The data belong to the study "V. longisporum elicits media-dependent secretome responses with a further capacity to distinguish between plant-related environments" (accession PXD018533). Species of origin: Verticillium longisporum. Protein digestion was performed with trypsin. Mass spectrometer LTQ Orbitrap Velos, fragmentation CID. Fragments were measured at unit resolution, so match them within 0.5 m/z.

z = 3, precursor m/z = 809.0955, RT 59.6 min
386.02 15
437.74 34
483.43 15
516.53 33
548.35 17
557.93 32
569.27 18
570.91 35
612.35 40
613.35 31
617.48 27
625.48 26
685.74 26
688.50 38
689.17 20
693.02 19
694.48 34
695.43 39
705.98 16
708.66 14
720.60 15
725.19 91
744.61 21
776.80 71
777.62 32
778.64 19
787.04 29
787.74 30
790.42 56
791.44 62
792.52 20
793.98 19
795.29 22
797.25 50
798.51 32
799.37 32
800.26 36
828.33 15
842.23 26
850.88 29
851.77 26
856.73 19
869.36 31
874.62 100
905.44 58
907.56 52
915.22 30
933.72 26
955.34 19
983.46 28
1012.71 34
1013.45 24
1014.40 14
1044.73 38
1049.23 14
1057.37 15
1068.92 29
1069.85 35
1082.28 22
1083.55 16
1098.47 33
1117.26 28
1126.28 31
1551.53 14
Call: IQEAGLISGPAN(deam)TQGIWATDLLR (weak, 40%); else IQEAGLISGPANTQ(deam)GIWATDLLR (weak, 40%)
The site of the modification is ambiguous.
Assignments for the leading candidate: 516.53 is y4, 612.35 is b6, 617.48 is y5, 688.50 is y6, 776.80 is b16^2, 842.23 is y16-H2O^2, 850.88 is y16^2, 869.36 is b17^2 or b9, 874.62 is y7, 905.44 is b18^2, 907.56 is y17^2, 955.34 is y18-H2O^2 or b19^2, 1013.45 is b20^2, 1044.73 is y9, 1069.85 is b21^2, 1117.26 is b22-H2O^2, 1126.28 is b22^2